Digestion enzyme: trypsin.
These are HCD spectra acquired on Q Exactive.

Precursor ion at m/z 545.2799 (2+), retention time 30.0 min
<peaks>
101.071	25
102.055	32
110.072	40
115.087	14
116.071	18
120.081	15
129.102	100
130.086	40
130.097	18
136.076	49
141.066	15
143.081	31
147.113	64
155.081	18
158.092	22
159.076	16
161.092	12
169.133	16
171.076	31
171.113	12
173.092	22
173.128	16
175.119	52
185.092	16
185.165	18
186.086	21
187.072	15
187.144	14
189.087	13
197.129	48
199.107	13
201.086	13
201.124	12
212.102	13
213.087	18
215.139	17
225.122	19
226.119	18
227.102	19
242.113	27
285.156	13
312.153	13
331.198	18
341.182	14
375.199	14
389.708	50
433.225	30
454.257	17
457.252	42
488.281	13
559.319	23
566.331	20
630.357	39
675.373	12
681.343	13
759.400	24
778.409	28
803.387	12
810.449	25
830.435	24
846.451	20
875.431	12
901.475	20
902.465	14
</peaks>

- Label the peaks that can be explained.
  175.119 = y1; 488.281 = y4; 559.319 = y5; 630.357 = y6; 759.400 = y7; 830.435 = y8; 901.475 = y9; 189.087 = b2; 158.092 = y1-NH3; 171.076 = b2-H2O; 242.113 = b3-H2O; 161.092 = a2; 102.055 = immonium E

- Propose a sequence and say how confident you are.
  STAAEAAAIER [very high, 99%]

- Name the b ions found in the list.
  b2.

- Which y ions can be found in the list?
  y1, y4, y5, y6, y7, y8 and y9.